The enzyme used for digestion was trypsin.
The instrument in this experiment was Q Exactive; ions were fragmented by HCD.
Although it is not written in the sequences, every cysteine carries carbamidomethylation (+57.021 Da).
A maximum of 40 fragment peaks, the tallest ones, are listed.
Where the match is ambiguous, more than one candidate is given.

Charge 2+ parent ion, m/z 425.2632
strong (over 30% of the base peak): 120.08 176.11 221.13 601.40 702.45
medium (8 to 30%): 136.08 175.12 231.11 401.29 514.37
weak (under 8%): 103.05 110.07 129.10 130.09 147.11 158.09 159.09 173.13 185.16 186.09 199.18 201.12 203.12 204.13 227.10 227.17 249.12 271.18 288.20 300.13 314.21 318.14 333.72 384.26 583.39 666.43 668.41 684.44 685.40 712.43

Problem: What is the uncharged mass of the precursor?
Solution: 848.512 Da [(m/z − 1.00728) × 2].

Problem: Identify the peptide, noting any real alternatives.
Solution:
* FTSILIR (0.99)

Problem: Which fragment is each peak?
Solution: 175.12 (y1), 288.20 (y2), 401.29 (y3), 514.37 (y4), 601.40 (y5), 702.45 (y6), 249.12 (b2), 158.09 (y1-NH3), 271.18 (y2-NH3), 384.26 (y3-NH3), 583.39 (y5-H2O), 684.44 (y6-H2O), 231.11 (b2-H2O), 318.14 (b3-H2O), 221.13 (a2), 173.13 (int. SI-CO), 199.18 (int. IL-CO), 201.12 (int. SI), 227.17 (int. IL), 314.21 (int. SIL), 120.08 (imm F)

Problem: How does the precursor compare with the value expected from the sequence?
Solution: The error is -0.2 ppm, given a calculated m/z of 425.2633.

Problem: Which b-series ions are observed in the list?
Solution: b2.

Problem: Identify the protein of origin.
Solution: TPR repeat-containing protein DDB_G0287407 (DDB_G0287407, Q54KD0, Dictyostelium discoideum), residues 694 to 700.

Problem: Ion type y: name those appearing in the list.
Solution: y1, y2, y3, y4, y5 and y6.